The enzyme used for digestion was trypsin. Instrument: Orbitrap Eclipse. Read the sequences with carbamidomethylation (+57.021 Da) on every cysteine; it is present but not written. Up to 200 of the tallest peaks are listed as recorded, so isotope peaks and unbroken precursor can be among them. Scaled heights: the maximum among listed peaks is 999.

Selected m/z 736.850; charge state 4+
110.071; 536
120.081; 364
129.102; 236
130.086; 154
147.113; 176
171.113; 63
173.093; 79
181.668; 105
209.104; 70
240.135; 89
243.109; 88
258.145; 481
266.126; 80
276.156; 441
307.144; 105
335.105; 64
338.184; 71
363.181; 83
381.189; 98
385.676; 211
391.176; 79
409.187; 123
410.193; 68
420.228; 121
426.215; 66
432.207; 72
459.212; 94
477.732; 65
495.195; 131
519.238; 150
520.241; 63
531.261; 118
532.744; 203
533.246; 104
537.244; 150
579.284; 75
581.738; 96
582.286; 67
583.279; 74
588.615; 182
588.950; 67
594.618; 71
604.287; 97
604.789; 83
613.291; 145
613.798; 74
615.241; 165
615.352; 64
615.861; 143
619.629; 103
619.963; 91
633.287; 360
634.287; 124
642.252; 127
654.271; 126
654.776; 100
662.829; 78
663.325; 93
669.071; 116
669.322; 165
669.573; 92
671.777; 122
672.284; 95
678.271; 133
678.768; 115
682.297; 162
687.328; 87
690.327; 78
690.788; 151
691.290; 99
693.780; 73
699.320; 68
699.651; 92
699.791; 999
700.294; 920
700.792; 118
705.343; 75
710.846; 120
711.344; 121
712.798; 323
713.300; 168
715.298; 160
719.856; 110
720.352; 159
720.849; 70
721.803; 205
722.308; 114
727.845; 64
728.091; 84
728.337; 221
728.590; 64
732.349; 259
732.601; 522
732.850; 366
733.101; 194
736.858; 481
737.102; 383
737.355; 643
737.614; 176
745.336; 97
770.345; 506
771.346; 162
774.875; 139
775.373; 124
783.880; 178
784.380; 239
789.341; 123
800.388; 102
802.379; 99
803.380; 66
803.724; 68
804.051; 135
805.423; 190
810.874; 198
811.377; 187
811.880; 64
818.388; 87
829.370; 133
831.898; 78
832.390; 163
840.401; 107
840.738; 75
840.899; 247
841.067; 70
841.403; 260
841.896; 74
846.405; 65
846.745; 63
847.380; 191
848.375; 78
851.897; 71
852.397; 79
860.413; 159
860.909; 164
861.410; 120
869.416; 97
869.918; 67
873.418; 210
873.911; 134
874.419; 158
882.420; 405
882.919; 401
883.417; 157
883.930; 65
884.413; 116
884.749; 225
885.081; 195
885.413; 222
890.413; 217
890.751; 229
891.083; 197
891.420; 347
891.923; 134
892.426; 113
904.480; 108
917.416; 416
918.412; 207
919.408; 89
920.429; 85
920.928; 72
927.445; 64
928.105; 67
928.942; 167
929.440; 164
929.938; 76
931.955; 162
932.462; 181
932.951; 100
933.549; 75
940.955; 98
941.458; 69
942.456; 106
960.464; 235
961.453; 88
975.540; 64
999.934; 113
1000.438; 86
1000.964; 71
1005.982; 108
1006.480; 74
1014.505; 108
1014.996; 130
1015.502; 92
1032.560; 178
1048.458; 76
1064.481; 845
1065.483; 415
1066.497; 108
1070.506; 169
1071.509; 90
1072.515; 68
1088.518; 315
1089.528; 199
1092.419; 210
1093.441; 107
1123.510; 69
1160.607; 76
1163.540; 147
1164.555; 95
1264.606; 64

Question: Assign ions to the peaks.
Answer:
mz,ion
147.113,y1
276.156,y2
519.238,y4
633.287,y5
770.345,y6
385.676,y6++
917.416,y7
459.212,y7++
1064.481,y8
532.744,y8++
1163.540,y9
582.286,y9++
1264.606,y10
810.874,y13++
860.413,y14++
928.942,y15++
619.629,y15+++
669.071,y21++++
409.187,b4
537.244,b5
847.380,b7
960.464,b8
1088.518,b9
613.291,b10++
662.829,b11++
719.856,b12++
783.880,b13++
840.899,b14++
594.618,b15+++
940.955,b16++
1014.505,b17++
890.413,b22+++
129.102,y1-H2O
130.086,y1-NH3
258.145,y2-H2O
745.336,y12-NH3++
851.897,y14-NH3++
920.429,y15-NH3++
682.297,b6-H2O
829.370,b7-H2O
942.456,b8-H2O
1070.506,b9-H2O
604.287,b10-H2O++
710.846,b12-H2O++
711.344,b12-NH3++
774.875,b13-H2O++
831.898,b14-H2O++
832.390,b14-NH3++
882.420,b15-H2O++
931.955,b16-H2O++
1005.982,b17-NH3++
173.093,a2
381.189,a4
932.462,a8
732.349,precursor-H2O++++
732.601,precursor-NH3++++
209.104,AH internal
243.109,NQ internal
266.126,HQ internal
432.207,FFH internal
495.195,HNQD internal
110.071,Imm-H
120.081,Imm-F
410.193,b4 isotope
520.241,y4 isotope
533.246,y8++ isotope
604.789,b10-H2O++ isotope
619.963,y15+++ isotope
634.287,y5 isotope
663.325,b11++ isotope
669.322,y21++++ isotope
669.573,y21++++ 2nd isotope
720.352,b12++ isotope
720.849,b12++ 2nd isotope
732.850,precursor-NH3++++ isotope
733.101,precursor-NH3++++ 2nd isotope
771.346,y6 isotope
775.373,b13-H2O++ isotope
784.380,b13++ isotope
811.377,y13++ isotope
811.880,y13++ 2nd isotope
841.403,b14++ isotope
852.397,y14-NH3++ isotope
860.909,y14++ isotope
861.410,y14++ 2nd isotope
882.919,b15-H2O++ isotope
883.417,b15-H2O++ 2nd isotope
890.751,b22+++ isotope
891.083,b22+++ 2nd isotope
891.420,b22+++ 3rd isotope
918.412,y7 isotope
919.408,y7 2nd isotope
920.928,y15-NH3++ isotope
929.440,y15++ isotope
929.938,y15++ 2nd isotope
941.458,b16++ isotope
1006.480,b17-NH3++ isotope
1065.483,y8 isotope
1071.509,b9-H2O isotope
1072.515,b9-H2O 2nd isotope
1089.528,b9 isotope

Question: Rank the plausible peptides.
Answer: EAAHQYFLQHVNQNTVFFHNQDEK (confidence 0.99)